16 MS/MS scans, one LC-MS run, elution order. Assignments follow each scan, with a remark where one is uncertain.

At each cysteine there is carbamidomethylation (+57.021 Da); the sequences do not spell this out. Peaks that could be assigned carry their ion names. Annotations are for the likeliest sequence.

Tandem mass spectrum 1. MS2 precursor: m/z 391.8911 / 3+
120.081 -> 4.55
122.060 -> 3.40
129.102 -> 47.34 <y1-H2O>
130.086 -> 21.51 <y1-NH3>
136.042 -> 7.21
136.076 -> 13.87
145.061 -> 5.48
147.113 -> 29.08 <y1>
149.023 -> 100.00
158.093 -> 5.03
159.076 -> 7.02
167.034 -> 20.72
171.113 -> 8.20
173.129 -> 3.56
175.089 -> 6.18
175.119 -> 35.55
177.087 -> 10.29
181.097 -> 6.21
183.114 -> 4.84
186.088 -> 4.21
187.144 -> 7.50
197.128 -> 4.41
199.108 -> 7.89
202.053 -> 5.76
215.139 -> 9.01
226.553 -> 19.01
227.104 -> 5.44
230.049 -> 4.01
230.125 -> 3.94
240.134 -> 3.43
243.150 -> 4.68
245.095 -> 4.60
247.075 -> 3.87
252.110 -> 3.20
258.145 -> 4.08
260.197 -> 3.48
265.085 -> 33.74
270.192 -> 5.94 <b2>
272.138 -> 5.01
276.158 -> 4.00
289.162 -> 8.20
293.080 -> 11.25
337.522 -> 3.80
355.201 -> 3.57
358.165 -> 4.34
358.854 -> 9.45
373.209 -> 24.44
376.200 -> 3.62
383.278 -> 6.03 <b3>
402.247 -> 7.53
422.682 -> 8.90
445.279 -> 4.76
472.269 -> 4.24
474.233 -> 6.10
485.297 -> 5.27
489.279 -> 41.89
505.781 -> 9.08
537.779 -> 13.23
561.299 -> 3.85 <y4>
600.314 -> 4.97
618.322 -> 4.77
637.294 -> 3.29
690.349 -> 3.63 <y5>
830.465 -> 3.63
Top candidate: RILTEEERK
Posterior probability: 80%
Other contenders: RILTEEREK (confidence 5%)
Two adjacent residues could be the other way round.

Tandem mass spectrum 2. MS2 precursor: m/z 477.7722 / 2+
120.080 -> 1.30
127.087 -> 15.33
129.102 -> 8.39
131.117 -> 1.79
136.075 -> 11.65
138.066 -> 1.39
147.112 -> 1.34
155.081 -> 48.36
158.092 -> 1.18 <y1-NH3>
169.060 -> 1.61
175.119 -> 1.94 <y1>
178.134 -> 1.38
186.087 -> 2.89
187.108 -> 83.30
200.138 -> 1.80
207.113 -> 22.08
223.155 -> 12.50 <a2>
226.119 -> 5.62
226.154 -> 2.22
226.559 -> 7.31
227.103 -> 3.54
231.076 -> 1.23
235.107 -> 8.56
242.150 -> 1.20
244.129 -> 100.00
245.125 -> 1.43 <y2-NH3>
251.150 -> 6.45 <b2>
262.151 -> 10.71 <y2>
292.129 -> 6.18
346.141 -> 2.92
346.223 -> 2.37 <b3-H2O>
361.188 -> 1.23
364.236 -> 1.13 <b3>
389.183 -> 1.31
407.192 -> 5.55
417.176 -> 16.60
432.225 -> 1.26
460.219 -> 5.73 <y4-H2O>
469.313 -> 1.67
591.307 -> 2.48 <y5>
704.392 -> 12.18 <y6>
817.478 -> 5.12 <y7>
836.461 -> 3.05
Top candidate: HIIITDSR
Posterior probability: 90%
Modified residues: none
Protein match: Xaa-Pro aminopeptidase (Ferpe_0658, H9UB94)
Residues: 56-63

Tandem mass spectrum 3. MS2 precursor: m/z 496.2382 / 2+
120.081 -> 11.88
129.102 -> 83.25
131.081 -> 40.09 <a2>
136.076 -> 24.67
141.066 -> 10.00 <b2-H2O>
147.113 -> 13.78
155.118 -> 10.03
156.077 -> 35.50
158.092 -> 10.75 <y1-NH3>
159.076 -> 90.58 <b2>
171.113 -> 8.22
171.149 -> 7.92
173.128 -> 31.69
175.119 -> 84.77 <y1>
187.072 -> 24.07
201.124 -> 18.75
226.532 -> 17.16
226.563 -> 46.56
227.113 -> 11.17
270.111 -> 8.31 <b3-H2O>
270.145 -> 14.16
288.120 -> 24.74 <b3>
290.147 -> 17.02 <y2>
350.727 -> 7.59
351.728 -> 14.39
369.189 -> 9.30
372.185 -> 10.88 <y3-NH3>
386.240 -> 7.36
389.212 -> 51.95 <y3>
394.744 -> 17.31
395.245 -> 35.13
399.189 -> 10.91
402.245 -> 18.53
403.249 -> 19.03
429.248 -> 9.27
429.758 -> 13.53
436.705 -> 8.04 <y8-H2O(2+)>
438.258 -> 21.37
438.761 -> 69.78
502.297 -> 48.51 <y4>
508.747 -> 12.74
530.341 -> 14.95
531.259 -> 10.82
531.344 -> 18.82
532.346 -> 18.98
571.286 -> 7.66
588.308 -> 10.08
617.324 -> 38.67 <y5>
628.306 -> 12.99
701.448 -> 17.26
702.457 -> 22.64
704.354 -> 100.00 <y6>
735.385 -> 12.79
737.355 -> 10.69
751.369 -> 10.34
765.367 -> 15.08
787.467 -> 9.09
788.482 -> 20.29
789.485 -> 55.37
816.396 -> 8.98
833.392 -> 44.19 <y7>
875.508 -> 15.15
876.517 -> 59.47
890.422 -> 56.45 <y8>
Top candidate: TGESDIVDR
Posterior probability: 99%
Modified residues: none
Protein match: DNA 3'-5' helicase (Ferpe_1733, H9UE43)
Residues: 56-64

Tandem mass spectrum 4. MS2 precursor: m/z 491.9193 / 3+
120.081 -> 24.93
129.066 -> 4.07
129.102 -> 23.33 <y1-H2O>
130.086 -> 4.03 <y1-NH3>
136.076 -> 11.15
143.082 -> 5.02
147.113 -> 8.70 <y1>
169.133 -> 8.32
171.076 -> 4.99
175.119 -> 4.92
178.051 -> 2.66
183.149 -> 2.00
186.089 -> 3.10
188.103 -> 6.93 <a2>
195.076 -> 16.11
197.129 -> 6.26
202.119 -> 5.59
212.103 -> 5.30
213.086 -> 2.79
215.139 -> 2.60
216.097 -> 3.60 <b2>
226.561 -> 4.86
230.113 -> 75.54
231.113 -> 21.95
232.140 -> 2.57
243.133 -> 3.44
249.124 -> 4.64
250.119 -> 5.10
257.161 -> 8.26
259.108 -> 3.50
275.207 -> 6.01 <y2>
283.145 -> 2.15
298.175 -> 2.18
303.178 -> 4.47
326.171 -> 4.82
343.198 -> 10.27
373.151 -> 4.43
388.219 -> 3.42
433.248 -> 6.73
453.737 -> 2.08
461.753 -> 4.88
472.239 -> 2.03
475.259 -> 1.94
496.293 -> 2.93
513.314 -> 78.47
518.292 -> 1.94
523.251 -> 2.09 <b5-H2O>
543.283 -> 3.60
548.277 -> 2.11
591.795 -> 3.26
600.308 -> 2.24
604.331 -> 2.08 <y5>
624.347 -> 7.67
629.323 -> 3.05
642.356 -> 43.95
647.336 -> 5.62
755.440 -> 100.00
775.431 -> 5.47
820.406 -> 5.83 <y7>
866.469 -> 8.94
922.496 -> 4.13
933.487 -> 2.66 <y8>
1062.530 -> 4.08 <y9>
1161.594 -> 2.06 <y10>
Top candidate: NTPVELSEDDVKK
Posterior probability: 90%
Modified residues: none
Protein match: Uridine kinase (Ferpe_0373, H9UAH0)
Residues: 111-123
Another precursor seems to contribute: TQIEPIAGR (2+, m/z 492.78): y1 at 175.119, b2 at 230.113, y2 at 232.140, y3 at 303.178, b3 at 343.198, b4 at 472.239, y5 at 513.314, y6 at 642.356, y7 at 755.440

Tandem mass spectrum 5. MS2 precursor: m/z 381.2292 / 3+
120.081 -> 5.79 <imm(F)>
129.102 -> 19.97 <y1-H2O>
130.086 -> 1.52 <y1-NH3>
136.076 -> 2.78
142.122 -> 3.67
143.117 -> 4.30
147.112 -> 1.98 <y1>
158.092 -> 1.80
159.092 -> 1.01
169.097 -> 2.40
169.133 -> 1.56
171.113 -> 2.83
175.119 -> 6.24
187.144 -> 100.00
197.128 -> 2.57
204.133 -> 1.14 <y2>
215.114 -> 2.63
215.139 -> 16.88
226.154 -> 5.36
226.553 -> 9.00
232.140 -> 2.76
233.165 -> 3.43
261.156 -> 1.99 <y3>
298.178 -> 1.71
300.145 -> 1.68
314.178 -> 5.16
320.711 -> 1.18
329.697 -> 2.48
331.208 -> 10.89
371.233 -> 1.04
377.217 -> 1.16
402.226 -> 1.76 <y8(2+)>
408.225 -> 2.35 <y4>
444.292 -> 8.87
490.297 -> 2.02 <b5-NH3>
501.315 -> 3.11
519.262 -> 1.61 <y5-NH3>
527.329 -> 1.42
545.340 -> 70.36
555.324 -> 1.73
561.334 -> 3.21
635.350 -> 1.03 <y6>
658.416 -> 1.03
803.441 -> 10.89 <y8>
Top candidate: IPKPAVQFGGK
Posterior probability: 90%
Modified residues: none
Protein match: Glucose-1-phosphate adenylyltransferase (glgC, H9U9N4)
Residues: 24-34

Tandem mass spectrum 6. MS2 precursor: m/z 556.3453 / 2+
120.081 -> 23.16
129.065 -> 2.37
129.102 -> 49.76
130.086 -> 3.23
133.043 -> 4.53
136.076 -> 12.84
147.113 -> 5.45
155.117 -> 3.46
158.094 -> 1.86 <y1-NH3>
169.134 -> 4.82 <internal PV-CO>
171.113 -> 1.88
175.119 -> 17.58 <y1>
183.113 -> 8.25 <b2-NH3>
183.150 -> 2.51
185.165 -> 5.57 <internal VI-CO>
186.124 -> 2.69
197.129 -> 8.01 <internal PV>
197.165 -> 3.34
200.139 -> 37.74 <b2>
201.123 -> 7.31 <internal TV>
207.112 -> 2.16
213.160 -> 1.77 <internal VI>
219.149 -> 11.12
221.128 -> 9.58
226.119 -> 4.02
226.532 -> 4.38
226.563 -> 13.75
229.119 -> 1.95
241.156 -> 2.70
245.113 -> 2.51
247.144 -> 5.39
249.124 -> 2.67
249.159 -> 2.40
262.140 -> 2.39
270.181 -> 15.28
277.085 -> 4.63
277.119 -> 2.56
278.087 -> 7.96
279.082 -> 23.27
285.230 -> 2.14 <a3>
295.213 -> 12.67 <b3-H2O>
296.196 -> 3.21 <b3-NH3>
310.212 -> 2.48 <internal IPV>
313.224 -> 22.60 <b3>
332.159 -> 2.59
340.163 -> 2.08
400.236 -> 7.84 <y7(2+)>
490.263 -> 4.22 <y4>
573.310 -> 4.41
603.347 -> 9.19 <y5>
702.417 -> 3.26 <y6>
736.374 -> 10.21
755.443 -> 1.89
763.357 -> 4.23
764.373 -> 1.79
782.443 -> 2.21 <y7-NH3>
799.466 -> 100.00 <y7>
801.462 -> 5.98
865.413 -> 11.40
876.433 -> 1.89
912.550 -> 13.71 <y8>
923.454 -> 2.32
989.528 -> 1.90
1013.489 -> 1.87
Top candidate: AKIPVITVDR
Posterior probability: 99%
Modified residues: none
Protein match: Monosaccharide ABC transporter substrate-binding protein, CUT2 family (Ferpe_0154, H9U9W4)
Residues: 99-108

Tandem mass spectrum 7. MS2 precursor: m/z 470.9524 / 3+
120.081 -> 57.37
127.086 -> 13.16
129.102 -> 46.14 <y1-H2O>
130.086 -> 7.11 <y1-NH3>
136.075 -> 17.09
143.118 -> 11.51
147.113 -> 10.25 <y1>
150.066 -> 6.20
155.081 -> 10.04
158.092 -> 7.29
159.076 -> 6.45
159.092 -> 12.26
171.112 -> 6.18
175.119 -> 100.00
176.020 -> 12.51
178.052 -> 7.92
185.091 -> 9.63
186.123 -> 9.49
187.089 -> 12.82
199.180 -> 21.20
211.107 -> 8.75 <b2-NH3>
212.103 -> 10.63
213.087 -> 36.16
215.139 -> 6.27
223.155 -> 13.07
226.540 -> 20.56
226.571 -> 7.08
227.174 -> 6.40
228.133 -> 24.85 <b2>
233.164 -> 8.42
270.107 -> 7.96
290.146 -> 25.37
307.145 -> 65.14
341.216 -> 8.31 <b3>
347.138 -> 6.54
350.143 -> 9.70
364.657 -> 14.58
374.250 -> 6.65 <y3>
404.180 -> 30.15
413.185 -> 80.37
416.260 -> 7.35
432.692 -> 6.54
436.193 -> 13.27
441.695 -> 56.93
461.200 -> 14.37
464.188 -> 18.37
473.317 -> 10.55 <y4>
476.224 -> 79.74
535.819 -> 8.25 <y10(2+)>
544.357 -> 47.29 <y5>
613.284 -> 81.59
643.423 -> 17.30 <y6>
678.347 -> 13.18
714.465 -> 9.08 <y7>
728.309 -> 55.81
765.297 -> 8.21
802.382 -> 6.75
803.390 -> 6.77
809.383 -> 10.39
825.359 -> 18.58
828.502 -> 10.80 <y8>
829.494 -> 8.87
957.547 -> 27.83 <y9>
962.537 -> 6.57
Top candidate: VQIIENAVAVARK
Posterior probability: 90%
Modified residues: none
Protein match: Phosphotransacetylase (Ferpe_2063, H9UF16)
Residues: 149-161

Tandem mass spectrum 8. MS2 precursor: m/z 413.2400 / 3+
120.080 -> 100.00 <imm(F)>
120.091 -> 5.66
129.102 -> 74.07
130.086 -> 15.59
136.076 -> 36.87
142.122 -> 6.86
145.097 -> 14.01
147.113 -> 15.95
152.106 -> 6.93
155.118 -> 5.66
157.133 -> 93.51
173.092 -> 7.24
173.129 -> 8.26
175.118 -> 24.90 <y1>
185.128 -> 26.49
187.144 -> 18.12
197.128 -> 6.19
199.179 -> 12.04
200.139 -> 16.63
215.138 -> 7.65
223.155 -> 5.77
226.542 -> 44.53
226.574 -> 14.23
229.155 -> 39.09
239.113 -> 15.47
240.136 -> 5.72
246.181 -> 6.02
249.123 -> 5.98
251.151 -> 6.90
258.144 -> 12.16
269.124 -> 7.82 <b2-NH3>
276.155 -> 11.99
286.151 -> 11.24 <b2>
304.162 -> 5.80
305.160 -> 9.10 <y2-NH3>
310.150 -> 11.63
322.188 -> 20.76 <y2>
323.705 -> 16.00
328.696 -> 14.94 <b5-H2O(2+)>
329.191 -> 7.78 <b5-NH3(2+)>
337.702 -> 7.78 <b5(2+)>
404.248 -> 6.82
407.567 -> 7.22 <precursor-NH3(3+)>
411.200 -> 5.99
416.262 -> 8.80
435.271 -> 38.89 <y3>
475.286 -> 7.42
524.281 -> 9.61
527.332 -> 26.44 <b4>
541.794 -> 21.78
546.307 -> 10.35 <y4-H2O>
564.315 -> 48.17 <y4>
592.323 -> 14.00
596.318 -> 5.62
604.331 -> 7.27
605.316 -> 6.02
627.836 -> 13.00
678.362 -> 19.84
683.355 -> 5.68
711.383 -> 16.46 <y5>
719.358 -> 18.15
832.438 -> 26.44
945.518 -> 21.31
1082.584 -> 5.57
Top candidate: ERLKFELFR
Posterior probability: 99%
Modified residues: none
Protein match: Transglutaminase-like enzyme, predicted cysteine protease (Ferpe_2004, H9UEV9)
Residues: 45-53

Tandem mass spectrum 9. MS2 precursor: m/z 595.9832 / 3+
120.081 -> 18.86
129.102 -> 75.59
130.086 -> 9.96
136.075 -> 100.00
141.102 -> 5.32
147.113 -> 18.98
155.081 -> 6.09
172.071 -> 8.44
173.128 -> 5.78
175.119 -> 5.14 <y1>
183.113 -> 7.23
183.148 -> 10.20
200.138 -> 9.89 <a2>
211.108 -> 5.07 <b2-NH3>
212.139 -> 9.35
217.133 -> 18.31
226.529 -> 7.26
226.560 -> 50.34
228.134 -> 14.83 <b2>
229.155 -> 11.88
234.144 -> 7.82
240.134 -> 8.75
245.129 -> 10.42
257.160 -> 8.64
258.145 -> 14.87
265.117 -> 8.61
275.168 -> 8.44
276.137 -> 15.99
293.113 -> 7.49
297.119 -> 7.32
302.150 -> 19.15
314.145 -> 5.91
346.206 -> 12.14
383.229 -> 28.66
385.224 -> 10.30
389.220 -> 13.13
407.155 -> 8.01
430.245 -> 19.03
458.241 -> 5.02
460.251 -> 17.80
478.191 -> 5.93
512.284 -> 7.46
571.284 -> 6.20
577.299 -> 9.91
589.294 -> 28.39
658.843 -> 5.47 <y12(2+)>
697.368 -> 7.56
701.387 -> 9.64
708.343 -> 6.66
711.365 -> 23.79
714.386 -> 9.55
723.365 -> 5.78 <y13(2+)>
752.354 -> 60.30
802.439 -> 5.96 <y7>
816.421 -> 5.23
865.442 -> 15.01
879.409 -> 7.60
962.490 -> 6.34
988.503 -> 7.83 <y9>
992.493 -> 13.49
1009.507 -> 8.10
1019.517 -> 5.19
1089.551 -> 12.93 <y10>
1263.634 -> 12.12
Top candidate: LNLENITGEKAEELGR
Posterior probability: 90%
Modified residues: none
Protein match: Uncharacterized protein (Ferpe_1735, H9UE45)
Residues: 176-191

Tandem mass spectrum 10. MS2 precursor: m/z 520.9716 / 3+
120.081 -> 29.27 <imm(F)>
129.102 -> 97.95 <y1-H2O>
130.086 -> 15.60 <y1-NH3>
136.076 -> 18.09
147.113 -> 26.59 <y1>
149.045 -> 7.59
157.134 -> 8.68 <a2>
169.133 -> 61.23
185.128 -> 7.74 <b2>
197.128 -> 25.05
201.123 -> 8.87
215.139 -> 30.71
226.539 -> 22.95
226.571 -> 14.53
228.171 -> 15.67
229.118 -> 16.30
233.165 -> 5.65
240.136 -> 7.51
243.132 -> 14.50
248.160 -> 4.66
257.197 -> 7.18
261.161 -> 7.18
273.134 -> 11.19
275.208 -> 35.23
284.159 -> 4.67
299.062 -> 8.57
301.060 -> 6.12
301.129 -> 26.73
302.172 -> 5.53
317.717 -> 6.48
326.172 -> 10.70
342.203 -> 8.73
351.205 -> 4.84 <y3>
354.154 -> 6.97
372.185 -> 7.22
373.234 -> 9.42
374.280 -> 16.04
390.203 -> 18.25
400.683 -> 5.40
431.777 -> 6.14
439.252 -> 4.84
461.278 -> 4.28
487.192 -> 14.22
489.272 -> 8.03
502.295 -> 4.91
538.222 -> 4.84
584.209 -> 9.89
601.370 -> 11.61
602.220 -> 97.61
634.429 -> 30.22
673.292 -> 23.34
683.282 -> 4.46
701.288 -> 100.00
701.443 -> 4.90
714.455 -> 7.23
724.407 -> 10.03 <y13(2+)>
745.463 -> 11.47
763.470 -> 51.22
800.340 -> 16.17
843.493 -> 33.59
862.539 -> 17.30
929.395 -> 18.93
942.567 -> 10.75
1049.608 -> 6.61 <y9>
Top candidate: IAEVVKDVVEKFGK
Posterior probability: 90%
Modified residues: none
Protein match: Ketoreductase domain-containing protein (Ferpe_0221, H9UA29)
Residues: 60-73

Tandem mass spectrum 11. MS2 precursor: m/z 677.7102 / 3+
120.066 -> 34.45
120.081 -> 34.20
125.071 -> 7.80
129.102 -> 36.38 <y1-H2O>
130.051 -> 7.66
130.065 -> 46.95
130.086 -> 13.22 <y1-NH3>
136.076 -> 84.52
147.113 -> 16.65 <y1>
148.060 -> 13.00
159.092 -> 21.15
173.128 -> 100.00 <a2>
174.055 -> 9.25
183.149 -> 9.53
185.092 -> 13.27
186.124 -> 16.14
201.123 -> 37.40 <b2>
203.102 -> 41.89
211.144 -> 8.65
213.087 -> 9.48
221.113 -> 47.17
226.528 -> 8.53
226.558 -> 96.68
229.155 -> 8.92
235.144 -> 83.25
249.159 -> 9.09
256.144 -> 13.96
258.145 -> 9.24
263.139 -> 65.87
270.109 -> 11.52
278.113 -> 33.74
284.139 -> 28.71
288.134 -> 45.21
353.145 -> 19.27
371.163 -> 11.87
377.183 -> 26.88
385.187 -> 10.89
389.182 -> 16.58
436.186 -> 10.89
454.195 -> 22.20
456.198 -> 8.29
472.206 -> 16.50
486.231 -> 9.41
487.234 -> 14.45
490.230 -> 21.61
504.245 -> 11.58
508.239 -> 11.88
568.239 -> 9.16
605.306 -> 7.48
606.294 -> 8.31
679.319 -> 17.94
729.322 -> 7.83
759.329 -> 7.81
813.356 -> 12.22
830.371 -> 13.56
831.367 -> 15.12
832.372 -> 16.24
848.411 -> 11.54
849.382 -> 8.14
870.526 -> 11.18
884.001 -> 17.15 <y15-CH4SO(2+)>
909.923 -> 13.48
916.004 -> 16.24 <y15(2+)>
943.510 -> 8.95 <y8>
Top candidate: SLEELM(ox)KIKEQALQNIK
Posterior probability: 60%

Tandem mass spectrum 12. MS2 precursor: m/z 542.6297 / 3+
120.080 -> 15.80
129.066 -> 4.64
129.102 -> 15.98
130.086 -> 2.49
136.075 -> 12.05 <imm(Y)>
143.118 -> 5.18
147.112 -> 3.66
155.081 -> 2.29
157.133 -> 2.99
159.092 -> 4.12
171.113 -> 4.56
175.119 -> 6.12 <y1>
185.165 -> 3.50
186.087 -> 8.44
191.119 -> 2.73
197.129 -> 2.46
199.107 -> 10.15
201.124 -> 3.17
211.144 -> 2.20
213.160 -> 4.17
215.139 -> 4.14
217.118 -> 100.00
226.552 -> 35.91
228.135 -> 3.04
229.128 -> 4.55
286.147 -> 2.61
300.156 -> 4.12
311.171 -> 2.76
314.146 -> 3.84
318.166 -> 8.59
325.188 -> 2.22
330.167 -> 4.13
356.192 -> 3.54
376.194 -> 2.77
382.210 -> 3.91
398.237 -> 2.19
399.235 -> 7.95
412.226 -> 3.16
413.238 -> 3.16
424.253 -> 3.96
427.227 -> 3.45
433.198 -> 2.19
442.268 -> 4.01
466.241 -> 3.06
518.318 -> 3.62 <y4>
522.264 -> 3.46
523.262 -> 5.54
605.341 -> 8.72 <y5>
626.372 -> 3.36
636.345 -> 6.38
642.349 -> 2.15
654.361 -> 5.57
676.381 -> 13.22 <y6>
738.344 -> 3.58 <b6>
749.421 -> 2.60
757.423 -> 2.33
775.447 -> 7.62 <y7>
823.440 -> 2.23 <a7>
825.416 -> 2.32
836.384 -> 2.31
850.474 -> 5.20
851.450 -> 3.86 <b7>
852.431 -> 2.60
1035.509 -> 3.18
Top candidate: YKELM(ox)GLVASMVLR
Posterior probability: 90%
Modified residues: oxidation on M5
Protein match: Uncharacterized protein, gamma-carboxymuconolactone decarboxylase subunit like protein (Ferpe_0427, H9UAM4)
Residues: 51-64

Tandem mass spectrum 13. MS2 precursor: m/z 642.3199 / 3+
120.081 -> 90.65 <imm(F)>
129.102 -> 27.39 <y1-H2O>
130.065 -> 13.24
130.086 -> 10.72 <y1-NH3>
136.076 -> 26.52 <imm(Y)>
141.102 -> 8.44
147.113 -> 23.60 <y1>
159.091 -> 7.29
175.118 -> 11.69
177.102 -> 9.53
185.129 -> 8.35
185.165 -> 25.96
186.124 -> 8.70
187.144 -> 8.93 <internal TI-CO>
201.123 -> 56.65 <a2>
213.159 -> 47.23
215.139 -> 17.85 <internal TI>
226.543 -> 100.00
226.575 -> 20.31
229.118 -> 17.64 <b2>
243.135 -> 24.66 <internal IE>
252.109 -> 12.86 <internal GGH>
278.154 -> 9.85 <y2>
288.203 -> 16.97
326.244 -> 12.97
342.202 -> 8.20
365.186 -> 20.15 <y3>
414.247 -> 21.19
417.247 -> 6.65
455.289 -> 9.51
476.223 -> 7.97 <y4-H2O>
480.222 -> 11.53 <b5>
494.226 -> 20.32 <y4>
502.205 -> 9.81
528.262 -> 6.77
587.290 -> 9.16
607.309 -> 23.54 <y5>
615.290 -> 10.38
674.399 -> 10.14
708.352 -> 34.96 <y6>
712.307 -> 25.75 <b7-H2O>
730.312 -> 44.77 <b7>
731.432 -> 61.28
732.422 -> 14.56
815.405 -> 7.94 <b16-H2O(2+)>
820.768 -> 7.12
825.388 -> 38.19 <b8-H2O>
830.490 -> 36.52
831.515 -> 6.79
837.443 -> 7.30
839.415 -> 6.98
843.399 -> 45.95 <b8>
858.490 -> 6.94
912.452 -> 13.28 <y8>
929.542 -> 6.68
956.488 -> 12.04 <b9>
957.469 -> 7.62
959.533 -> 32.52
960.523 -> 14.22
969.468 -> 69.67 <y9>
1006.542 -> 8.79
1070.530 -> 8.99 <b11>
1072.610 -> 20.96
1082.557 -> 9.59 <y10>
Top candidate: DIGGHYSIIGGFTIESMK
Posterior probability: 99%
Modified residues: none
Protein match: DegV family protein (ENT72_00075, A0A172T206)
Residues: 221-238

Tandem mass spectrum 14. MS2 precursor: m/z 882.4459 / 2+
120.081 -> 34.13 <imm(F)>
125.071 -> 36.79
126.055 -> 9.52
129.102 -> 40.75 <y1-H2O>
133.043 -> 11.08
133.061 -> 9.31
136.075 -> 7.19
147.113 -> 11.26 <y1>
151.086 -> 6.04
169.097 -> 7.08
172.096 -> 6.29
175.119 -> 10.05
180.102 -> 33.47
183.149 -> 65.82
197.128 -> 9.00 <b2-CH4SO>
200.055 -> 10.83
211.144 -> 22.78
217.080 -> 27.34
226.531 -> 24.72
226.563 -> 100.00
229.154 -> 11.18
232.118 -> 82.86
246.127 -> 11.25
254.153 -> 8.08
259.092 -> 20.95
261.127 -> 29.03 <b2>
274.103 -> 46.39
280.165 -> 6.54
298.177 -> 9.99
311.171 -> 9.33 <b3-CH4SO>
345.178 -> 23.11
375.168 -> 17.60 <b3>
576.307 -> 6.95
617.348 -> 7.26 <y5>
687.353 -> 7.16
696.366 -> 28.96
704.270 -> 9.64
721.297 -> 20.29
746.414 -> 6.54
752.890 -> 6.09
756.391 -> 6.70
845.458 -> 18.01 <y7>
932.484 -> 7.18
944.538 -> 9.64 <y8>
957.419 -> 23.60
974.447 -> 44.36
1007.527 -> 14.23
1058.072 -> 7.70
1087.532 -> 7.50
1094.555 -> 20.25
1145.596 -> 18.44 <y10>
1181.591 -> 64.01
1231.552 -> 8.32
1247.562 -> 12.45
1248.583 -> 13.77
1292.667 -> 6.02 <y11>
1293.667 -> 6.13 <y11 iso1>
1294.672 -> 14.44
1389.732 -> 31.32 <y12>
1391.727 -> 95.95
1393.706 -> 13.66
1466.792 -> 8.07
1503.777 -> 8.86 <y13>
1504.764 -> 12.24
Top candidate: LM(ox)NPFSNVEVDEIIK
Posterior probability: 90%
Modified residues: oxidation on M2
Protein match: Uncharacterized protein (Ferpe_0214, H9UA22)
Residues: 164-178

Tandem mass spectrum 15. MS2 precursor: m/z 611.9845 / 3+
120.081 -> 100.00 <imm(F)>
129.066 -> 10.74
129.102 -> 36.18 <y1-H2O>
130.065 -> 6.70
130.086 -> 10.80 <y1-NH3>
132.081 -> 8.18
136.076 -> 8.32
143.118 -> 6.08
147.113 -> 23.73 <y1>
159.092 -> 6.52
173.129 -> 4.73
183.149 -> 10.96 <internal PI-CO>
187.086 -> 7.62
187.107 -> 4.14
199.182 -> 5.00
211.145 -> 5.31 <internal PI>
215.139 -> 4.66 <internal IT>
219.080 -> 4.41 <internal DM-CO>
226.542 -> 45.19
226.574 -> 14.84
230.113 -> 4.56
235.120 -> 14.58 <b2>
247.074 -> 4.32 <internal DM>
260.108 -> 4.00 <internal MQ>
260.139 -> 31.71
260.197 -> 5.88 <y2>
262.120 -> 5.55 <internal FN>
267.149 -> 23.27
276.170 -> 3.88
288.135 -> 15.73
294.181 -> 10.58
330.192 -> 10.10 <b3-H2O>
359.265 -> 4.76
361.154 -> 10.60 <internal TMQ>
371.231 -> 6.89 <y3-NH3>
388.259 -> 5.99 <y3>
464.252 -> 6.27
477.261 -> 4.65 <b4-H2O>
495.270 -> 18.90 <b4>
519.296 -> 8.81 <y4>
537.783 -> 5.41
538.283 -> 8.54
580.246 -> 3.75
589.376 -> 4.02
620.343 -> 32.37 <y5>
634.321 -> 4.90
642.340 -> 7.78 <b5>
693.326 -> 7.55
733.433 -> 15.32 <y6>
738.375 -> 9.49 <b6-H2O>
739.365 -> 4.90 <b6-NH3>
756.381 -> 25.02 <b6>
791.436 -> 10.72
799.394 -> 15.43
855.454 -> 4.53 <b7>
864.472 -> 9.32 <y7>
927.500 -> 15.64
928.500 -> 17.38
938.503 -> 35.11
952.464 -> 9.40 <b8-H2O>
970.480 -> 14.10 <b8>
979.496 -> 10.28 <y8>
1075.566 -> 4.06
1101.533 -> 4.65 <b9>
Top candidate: HPIFFNVDMITMQIK
Posterior probability: 99%
Modified residues: none
Protein match: Dipeptidase, putative (Ferpe_1227, H9UCS2)
Residues: 348-362

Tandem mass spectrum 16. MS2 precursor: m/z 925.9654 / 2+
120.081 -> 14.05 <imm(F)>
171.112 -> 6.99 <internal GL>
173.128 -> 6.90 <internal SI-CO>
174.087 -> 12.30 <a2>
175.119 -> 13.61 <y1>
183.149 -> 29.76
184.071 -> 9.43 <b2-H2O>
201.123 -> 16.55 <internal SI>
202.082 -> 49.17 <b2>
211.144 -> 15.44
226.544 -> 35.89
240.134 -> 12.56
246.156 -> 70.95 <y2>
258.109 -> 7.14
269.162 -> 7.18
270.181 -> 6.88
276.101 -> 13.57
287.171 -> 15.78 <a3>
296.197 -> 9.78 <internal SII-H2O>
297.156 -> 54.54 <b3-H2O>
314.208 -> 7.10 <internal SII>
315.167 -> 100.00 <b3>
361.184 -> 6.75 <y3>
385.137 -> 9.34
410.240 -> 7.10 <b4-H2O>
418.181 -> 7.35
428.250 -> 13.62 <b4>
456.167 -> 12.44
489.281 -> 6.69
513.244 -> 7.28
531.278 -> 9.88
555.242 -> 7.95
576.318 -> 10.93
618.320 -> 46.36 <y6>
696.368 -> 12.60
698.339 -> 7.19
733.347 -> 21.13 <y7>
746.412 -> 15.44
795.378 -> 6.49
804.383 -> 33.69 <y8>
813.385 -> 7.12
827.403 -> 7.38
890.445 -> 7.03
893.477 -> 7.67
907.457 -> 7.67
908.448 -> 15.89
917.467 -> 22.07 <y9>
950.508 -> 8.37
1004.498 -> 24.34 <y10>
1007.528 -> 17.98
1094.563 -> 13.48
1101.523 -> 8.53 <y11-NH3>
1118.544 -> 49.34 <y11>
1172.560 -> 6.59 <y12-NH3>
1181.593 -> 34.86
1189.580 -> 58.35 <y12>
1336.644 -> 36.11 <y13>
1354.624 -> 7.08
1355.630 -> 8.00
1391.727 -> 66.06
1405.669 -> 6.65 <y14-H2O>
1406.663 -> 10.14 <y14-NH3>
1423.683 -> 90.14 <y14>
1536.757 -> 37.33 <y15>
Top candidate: NSIISFANSLADSGLDAR
Posterior probability: 99%
Modified residues: none
Protein match: von Willebrand factor type A-like protein (Ferpe_0338, H9UAD6)
Residues: 133-150

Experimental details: The analysed material came from Fervidobacterium pennivorans DSM 9078. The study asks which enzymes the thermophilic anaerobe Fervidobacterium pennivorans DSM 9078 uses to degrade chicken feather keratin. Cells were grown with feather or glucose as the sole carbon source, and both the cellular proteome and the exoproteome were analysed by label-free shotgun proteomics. Sample details: strain: DSM 9078; genome: CP003260. Proteolysis was carried out with trypsin. These spectra were measured on Orbitrap Exploris 480.